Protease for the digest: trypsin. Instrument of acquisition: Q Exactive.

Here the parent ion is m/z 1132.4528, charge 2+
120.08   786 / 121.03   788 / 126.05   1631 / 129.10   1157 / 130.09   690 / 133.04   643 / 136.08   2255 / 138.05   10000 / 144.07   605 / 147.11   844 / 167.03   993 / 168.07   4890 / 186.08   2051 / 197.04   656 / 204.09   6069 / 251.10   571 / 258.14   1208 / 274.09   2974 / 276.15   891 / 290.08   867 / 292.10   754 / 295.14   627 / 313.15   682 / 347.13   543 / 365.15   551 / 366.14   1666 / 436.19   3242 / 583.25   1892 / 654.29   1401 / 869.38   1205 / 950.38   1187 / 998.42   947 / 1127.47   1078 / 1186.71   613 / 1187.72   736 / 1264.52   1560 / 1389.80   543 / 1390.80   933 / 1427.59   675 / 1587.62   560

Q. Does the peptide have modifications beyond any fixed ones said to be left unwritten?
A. Yes. On the peptide: carbamidomethylation on C7 and carbamidomethylation on C16.

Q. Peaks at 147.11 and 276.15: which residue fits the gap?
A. Observed 129.04, residue mass 129.04, matched to glutamate (E).

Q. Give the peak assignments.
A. 147.11 = y1 +K, 276.15 = y2 +E, 436.19 = y3 +C(+57.02), 583.25 = y4 +F, 654.29 = y5 +A, 869.38 = y7 +SQ, 998.42 = y8 +E, 1127.47 = y9 +E, 1264.52 = y10 +H, 1427.59 = y11 +Y, 1587.62 = y12 +C(+57.02), 950.38 = y15++ +PTN, 251.10 = b2 +YS, 365.15 = b3 +N, 129.10 = y1-H2O, 130.09 = y1-NH3, 258.14 = y2-H2O, 347.13 = b3-H2O, 295.14 = int NPT-H2O, 313.15 = int NPT, 120.08 = imm F, 133.04 = imm C(cam), 136.08 = imm Y

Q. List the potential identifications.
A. YSNPTNC(+57.02)YHEESQAFC(+57.02)EK
Confidence in the match: 99%

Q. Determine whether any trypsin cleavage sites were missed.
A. Count: 0.

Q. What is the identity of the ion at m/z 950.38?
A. m/z 950.38: y15++, the last 15 residues (PTNCYHEESQAFCEK), charge 2+.